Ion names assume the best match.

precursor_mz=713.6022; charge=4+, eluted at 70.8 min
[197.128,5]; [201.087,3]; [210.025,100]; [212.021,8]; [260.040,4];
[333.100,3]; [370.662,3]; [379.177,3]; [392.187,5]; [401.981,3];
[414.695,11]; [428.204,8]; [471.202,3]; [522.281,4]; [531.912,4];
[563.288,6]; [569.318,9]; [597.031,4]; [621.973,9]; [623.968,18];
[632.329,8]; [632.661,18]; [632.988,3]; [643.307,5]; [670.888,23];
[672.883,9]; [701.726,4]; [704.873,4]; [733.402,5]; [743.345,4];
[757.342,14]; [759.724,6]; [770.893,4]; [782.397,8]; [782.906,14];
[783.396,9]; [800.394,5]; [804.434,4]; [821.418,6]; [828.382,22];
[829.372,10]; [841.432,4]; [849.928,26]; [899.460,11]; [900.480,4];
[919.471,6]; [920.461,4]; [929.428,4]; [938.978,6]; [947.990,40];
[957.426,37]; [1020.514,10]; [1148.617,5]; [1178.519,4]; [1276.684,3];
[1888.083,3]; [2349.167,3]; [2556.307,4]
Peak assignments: 197.128 = internal PV | 201.087 = internal AE | 370.662 = b_6-NH3++ | 379.177 = b_6++ | 414.695 = b_7++ | 563.288 = y_4 | 632.329 = y_17+++ | 643.307 = b_5 | 733.402 = y_6 | 757.342 = b_6 | 770.893 = y_13++ | 800.394 = a_7 | 804.434 = y_7 | 821.418 = y_14++ | 828.382 = b_7 | 849.928 = y_15++ | 899.460 = y_16++ | 919.471 = y_8 | 929.428 = a_8 | 938.978 = y_17-H2O++ | 947.990 = y_17++ | 957.426 = b_8 | 1020.514 = y_9 | 1148.617 = y_10 | 1276.684 = y_11
Rank 1: LREDENAEPVGTTYQKTDAAVEMKR 0.99
Modified residues: none | Calculated mass: 2850.3818 Da | Precursor mass error: -0.7 ppm | Explained intensity: 44% | Cleavages seen: 15 of 24 | Measured neutral mass: 2850.380 Da | Order not shown by the fragments: L1-E5, T13-Y14, A20-V21, E22-R25

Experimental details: The study covers Homo sapiens and Mus musculus. For digestion, trypsin was used. MS/MS acquired on Q Exactive.